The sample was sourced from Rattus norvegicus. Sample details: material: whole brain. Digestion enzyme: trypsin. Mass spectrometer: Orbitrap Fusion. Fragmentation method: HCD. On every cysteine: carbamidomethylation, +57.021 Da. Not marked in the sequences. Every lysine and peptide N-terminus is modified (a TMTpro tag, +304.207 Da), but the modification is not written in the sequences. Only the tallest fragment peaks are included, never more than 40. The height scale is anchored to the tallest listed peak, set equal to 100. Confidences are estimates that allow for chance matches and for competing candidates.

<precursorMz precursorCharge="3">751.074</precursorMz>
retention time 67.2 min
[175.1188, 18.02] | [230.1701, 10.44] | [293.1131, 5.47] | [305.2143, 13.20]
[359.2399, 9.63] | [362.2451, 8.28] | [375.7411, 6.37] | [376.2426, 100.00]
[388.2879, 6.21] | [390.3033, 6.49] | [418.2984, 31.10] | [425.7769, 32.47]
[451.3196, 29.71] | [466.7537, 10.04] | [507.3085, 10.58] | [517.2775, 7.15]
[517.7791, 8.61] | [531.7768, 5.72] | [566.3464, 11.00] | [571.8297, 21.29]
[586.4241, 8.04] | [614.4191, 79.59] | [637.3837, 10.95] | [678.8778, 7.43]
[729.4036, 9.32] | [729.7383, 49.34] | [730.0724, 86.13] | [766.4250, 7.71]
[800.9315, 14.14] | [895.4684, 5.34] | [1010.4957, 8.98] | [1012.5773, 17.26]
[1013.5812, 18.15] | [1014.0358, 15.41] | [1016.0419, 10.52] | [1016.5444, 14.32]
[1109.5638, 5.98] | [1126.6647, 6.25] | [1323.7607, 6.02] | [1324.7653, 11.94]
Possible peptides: {"LPVHVYEVDEEADK": "99%"}
PTMs: only the fixed ones; Elemental formula: C89[13C]14H161N19[15N]4O32; Cleavages seen: 12 of 13; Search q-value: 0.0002; Source protein: Dedicator of cytokinesis 9 (Dock9, F1LSM8); Protein positions: 147-160; Measured neutral mass: 2250.200 Da; Order not fixed by the main ion series: P2-V3
Annotation: 293.11 internal YE | 305.21 intact tag | 376.24 b4++ | 390.30 a1 | 418.30 b1 | 425.78 b5++ | 451.32 y1 | 507.31 b6++ | 566.35 y2 | 571.83 b7++ | 586.42 a3 | 614.42 b3 | 637.38 y3 | 678.88 b9++ | 766.43 y4 | 895.47 y5 | 1010.50 y6 | 1109.56 y7